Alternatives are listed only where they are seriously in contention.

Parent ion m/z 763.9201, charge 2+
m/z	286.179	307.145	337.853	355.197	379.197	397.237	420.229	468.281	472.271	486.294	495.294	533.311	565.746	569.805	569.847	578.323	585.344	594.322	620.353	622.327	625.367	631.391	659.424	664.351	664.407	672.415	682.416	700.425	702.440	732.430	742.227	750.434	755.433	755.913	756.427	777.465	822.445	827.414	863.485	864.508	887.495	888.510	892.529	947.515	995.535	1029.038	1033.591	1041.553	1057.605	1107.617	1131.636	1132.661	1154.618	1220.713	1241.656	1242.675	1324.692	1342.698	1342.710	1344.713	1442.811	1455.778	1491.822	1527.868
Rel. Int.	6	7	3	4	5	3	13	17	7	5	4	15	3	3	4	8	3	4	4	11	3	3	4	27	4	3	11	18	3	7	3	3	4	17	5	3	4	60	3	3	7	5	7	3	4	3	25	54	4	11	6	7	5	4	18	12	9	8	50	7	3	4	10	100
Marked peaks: 307.15: y2 +C[Carbamidomethyl]K, 420.23: y3 +L, 533.31: y4 +L, 664.35: y5 +M, 827.41: y6 +Y, 1041.55: y7 +K[hydroxyisobutyryl], 1154.62: y8 +L, 1241.66: y9 +S, 1342.71: y10 +T, 1455.78: y11 +I, 286.18: b3 +AIT, 486.29: b5 +SL, 700.43: b6 +K[hydroxyisobutyryl], 863.49: b7 +Y, 1107.62: b9 +ML, 1220.71: b10 +L, 1324.69: y10-H2O, 355.20: b4-H2O, 468.28: b5-H2O, 682.42: b6-H2O, 622.33: internal-LK[hydroxyisobutyryl]YM
What it could be: {"AITSLK[hydroxyisobutyryl]YMLLC[Carbamidomethyl]K": "90%"}
Modifications: hydroxyisobutyrylation on K6 and carbamidomethylation on C11 | Formula: C69H119N15O19S2 | Calculated mass: 1525.8248 Da | Error: +0.5 ppm | Backbone bonds with an ion: 10 of 11 | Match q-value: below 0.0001 | Order taken from the database: C11-K12

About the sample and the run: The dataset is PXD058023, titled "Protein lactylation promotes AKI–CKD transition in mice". The sample was sourced from Mus musculus. Sample conditions: material: kidney. The digestion used trypsin. Acquisition instrument: timsTOF Pro. Fragments with a clear isotope pattern were recalculated as singly charged ions.